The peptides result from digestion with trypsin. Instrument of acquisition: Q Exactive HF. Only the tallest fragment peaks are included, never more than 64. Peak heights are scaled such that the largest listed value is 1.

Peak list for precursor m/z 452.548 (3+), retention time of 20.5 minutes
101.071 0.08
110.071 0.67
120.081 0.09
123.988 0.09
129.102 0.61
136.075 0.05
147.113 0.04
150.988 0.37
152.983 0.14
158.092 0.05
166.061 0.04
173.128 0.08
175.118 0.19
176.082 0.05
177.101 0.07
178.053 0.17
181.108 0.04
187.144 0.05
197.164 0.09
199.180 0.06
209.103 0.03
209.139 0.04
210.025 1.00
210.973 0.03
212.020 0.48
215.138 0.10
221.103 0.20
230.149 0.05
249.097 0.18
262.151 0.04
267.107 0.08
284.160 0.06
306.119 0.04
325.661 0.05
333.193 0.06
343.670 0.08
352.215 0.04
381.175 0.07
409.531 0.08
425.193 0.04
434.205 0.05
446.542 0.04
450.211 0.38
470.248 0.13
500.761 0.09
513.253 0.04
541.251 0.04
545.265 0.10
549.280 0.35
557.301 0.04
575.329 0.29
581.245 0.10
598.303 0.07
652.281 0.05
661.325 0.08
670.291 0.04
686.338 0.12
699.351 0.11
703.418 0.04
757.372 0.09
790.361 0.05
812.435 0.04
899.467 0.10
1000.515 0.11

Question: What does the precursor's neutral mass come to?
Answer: 1354.622 Da, from (m/z − 1.00728) × 3.

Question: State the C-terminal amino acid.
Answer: Residue: arginine (R).

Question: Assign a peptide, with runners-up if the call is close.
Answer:
  EHGFQAHVGSMR	confident, 99%

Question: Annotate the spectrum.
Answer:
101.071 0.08 immonium Q
110.071 0.67 immonium H
120.081 0.09 immonium F
123.988 0.09 unknown
129.102 0.61 unknown
136.075 0.05 unknown
147.113 0.04 unknown
150.988 0.37 unknown
152.983 0.14 unknown
158.092 0.05 y1-NH3
166.061 0.04 unknown
173.128 0.08 unknown
175.118 0.19 y1
176.082 0.05 unknown
177.101 0.07 unknown
178.053 0.17 unknown
181.108 0.04 unknown
187.144 0.05 unknown
197.164 0.09 unknown
199.180 0.06 unknown
209.103 0.03 unknown
209.139 0.04 unknown
210.025 1.00 unknown
210.973 0.03 unknown
212.020 0.48 unknown
215.138 0.10 unknown
221.103 0.20 unknown
230.149 0.05 unknown
249.097 0.18 b2-H2O
262.151 0.04 unknown
267.107 0.08 b2
284.160 0.06 unknown
306.119 0.04 b3-H2O
325.661 0.05 unknown
333.193 0.06 unknown
343.670 0.08 y6++
352.215 0.04 unknown
381.175 0.07 unknown
409.531 0.08 y11+++
425.193 0.04 unknown
434.205 0.05 unknown
446.542 0.04 precursor-H2O+++
450.211 0.38 y4
470.248 0.13 unknown
500.761 0.09 unknown
513.253 0.04 unknown
541.251 0.04 unknown
545.265 0.10 y10++
549.280 0.35 y5
557.301 0.04 unknown
575.329 0.29 unknown
581.245 0.10 b5-H2O
598.303 0.07 unknown
652.281 0.05 b6-H2O
661.325 0.08 unknown
670.291 0.04 b6
686.338 0.12 y6
699.351 0.11 unknown
703.418 0.04 unknown
757.372 0.09 y7
790.361 0.05 unknown
812.435 0.04 unknown
899.467 0.10 unknown
1000.515 0.11 unknown
Looks chimeric with: KIITSLTQHASR/3 at m/z 452.26, with y2 262.151, y4 470.248, y5 598.303, y6 699.351, y7 812.435, y8 899.467, y9 1000.515